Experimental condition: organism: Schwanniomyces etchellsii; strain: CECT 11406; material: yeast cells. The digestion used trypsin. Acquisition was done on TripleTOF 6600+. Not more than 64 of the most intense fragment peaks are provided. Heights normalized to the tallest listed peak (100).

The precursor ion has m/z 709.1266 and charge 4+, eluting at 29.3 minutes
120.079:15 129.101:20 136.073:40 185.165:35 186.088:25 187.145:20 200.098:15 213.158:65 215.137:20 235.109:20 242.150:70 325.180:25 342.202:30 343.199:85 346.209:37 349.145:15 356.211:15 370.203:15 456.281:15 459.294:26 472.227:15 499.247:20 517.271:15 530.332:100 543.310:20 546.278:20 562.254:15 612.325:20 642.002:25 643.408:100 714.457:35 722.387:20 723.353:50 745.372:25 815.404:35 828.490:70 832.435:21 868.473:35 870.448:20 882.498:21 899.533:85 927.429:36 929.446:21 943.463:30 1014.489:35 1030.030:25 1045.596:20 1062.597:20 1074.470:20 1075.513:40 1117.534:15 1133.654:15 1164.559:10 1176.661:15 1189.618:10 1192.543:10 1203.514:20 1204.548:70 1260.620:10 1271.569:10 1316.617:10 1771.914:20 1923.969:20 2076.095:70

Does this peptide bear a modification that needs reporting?
The answer is no.

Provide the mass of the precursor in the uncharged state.
2832.477 Da; that is (m/z − 1.00728) times 4.

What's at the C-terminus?
K, that is, lysine.

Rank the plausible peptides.
LQTLSSQPGDFKAQAQAYANALAIAQK
Assignment confidence: 99%

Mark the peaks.
  120.079 imm(F)
  136.073 imm(Y)
  186.088 internal AN
  235.109 internal AY
  242.150 b2
  343.199 b3
  346.209 y3
  456.281 b4
  459.294 y4
  530.332 y5
  543.310 b5
  612.325 b6-18
  643.408 y6
  714.457 y7
  722.387 y14-17^2
  828.490 y8
  882.498 y9-17
  899.533 y9
  1030.030 y20-17^2
  1062.597 y10
  1133.654 y11
  1189.618 y23^2
  1771.914 b17
  2076.095 y20

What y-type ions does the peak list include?
y3, y4, y5, y6, y7, y8, y9, y10, y11, y20 and y23.